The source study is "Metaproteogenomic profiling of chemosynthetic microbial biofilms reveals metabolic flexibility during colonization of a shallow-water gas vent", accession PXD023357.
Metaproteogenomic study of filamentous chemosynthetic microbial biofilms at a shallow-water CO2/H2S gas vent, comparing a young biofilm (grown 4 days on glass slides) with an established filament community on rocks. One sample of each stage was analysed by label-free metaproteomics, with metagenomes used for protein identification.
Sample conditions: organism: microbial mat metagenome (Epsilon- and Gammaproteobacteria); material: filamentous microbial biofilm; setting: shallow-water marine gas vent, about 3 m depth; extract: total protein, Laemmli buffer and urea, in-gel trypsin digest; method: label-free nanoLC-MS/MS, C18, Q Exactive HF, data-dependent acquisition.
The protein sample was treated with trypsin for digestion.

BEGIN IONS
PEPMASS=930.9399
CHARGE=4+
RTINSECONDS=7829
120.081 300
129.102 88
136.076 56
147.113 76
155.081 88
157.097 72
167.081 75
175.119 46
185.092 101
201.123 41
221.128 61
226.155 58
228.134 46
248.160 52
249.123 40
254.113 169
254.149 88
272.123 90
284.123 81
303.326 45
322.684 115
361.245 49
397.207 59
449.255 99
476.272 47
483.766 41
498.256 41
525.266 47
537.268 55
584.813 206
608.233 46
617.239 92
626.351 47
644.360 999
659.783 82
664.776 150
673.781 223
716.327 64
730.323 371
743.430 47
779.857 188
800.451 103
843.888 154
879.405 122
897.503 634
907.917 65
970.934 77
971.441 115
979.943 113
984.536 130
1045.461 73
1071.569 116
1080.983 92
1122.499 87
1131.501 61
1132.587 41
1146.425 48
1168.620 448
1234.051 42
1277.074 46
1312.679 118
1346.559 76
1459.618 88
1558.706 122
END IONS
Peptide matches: {"FTGC[Carbamidomethyl]YHGHADSLLVQAGSGMATFGSPSSPGVPADLTK": 0.99}
Elemental formula: C162H246N44O53S2; Theoretical neutral mass: 3719.7348 Da; Intensity explained: 93%; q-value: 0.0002; Measured neutral mass: 3719.730 Da; Residues the ladder does not order: F1-T2, G3-S11, S18-G19, G24-S25, P32-A33
Fragment matches:
mz,ion
147.113,y1 +K
248.160,y2 +T
361.245,y3 +L
476.272,y4 +D
644.360,y6 +PA
322.684,y6++
743.430,y7 +V
800.451,y8 +G
897.503,y9 +P
449.255,y9++
984.536,y10 +S
1071.569,y11 +S
1168.620,y12 +P
584.813,y12++
1312.679,y14 +GS
249.123,b2 +FT
617.239,b11++
1346.559,b12 +L
673.781,b12++
730.323,b13++ +L
1558.706,b14 +V
779.857,b14++
843.888,b15++ +Q
879.405,b16++ +A
907.917,b17++ +G
979.943,b19++ +SG
1045.461,b20++ +M
1080.983,b21++ +A
1131.501,b22++ +T
1277.074,b25++ +FGS
129.102,y1-H2O
626.351,y6-H2O
483.766,y10-H2O++
608.233,b11-H2O++
664.776,b12-H2O++
970.934,b19-H2O++
1122.499,b22-H2O++
221.128,a2
155.081,PG internal
157.097,GV internal
167.081,SP-H2O internal
185.092,SP internal
201.123,SL internal
228.134,VQ internal
254.113,SPS-H2O internal
254.149,PGV internal
272.123,SPS internal
284.123,PAD internal
397.207,PADL internal
498.256,PADLT internal
525.266,PSSPGV internal
537.268,PGVPAD internal
120.081,imm F
136.076,imm Y
971.441,b19-H2O++ iso1